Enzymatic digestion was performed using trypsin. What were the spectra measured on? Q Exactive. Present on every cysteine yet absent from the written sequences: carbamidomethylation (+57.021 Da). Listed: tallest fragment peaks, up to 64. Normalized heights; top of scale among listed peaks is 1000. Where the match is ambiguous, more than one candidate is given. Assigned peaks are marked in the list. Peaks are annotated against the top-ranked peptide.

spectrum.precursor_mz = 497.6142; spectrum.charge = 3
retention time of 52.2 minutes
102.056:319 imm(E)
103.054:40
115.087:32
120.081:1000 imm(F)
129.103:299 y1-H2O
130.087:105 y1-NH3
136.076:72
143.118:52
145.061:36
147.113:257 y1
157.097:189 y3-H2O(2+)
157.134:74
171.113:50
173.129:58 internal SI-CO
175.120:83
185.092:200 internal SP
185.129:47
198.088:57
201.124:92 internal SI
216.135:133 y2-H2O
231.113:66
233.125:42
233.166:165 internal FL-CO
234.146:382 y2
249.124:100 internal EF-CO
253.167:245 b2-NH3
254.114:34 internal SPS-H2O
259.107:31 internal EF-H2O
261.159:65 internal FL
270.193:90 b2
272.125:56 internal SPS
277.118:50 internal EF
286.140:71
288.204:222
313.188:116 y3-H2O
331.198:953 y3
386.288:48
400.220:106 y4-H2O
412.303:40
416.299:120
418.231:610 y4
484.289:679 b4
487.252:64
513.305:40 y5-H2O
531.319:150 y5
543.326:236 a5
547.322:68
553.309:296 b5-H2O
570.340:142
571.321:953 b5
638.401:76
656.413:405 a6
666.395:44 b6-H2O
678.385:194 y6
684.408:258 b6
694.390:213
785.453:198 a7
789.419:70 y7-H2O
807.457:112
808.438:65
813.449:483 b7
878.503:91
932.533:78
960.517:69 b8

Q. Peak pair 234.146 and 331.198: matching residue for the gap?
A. Spacing 97.052 -> proline (P), residue mass 97.053.

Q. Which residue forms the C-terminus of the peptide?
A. It is lysine (K).

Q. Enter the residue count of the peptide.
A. Peptide length = 13 residues.

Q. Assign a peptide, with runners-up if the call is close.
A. IRVDSIEFLSPSK
Estimated confidence: 99%

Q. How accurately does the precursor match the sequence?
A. The calculated m/z equals 497.6120; accordingly, the error equals +4.5 ppm.

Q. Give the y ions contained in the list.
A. y1, y2, y3, y4, y5 and y6.